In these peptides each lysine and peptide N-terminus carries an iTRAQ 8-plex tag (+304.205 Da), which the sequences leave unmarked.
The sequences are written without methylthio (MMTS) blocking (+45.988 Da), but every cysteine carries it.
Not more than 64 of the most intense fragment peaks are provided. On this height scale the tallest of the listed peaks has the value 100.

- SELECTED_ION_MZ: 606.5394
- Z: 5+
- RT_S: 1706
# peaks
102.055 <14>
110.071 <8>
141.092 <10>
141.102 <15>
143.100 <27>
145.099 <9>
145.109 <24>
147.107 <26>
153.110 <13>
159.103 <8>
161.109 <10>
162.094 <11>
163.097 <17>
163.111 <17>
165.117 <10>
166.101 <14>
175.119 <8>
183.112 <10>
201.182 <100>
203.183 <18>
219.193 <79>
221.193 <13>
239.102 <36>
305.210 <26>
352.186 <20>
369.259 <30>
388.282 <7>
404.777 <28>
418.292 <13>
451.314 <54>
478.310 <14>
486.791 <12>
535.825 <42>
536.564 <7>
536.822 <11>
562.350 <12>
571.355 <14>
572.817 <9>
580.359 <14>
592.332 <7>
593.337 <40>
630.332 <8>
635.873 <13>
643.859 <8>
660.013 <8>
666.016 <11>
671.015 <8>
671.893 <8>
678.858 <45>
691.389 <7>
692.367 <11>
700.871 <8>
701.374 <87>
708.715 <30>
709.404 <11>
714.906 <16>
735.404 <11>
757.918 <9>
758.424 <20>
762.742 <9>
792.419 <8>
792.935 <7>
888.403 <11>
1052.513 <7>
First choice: KAFDNTDLSSAEKEEK
Conf.: 99%
Other possibilities: none found
Calculated monoisotopic mass: 3027.6799 Da; Intensity explained: 27%; Species: Trichinella pseudospiralis; Measured neutral mass: 3027.661 Da
Identified fragments:
ion	m/z
y1+	451.314
b4++	535.825
b1++	369.259
b2++	404.777
whole tag	305.210
y8++	758.424
y7++	714.906
y4++	571.355
Imm-E	102.055
y2+	580.359
b3++	478.310
y5++	635.873
y2-H2O+	562.350
y3-NH3+	692.367
y3+	709.404
b9-NH3++	792.419
y3-H2O+	691.389

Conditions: The origin of the sample is Trichinella pseudospiralis. Cleaved with trypsin. What were the spectra measured on? Q Exactive.